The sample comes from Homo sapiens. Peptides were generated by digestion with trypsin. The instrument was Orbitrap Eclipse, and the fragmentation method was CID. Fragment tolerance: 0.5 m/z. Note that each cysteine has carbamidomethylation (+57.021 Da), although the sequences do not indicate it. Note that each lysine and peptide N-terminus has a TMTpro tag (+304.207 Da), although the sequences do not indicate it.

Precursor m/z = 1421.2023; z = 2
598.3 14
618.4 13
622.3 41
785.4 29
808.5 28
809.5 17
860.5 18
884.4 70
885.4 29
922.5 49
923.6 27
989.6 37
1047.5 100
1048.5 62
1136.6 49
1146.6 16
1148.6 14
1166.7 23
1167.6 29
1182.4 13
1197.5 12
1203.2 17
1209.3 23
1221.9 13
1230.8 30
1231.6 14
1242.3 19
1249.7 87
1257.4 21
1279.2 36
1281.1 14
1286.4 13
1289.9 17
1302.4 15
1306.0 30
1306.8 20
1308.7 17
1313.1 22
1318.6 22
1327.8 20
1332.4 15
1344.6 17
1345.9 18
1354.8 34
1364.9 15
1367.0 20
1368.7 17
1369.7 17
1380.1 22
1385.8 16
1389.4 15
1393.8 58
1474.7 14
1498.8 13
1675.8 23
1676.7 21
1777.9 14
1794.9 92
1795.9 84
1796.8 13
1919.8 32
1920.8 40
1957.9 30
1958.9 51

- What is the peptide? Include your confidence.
  DSDYVYPSLESDEDNPIFK (prob. 99%)

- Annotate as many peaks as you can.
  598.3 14 y2
618.4 13 ?
622.3 41 b3
785.4 29 b4
808.5 28 y4
809.5 17 y4 isotope
860.5 18 ?
884.4 70 b5
885.4 29 b5 isotope
922.5 49 y5
923.6 27 y5 isotope
989.6 37 ?
1047.5 100 b6
1048.5 62 b6 isotope
1136.6 49 ?
1146.6 16 ?
1148.6 14 y7-18
1166.7 23 y7
1167.6 29 ?
1182.4 13 ?
1197.5 12 ?
1203.2 17 ?
1209.3 23 ?
1221.9 13 ?
1230.8 30 ?
1231.6 14 b8
1242.3 19 ?
1249.7 87 ?
1257.4 21 ?
1279.2 36 ?
1281.1 14 ?
1286.4 13 ?
1289.9 17 ?
1302.4 15 ?
1306.0 30 ?
1306.8 20 ?
1308.7 17 ?
1313.1 22 ?
1318.6 22 ?
1327.8 20 ?
1332.4 15 ?
1344.6 17 b9
1345.9 18 ?
1354.8 34 ?
1364.9 15 ?
1367.0 20 ?
1368.7 17 y9
1369.7 17 y9 isotope
1380.1 22 ?
1385.8 16 ?
1389.4 15 ?
1393.8 58 ?
1474.7 14 ?
1498.8 13 ?
1675.8 23 b12
1676.7 21 b12 isotope
1777.9 14 y13-17
1794.9 92 y13
1795.9 84 y13 isotope
1796.8 13 ?
1919.8 32 b14
1920.8 40 b14 isotope
1957.9 30 y14
1958.9 51 ?

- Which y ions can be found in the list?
  y2, y4, y5, y7, y9, y13 and y14.

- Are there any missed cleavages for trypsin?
  No missed cleavages.

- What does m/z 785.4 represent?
  m/z 785.4 is identified as b4, representing the first 4 residues (DSDY), charge 1+.

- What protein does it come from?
  Lysine-specific demethylase PHF2 (PHF2, O75151), residues 872 to 890.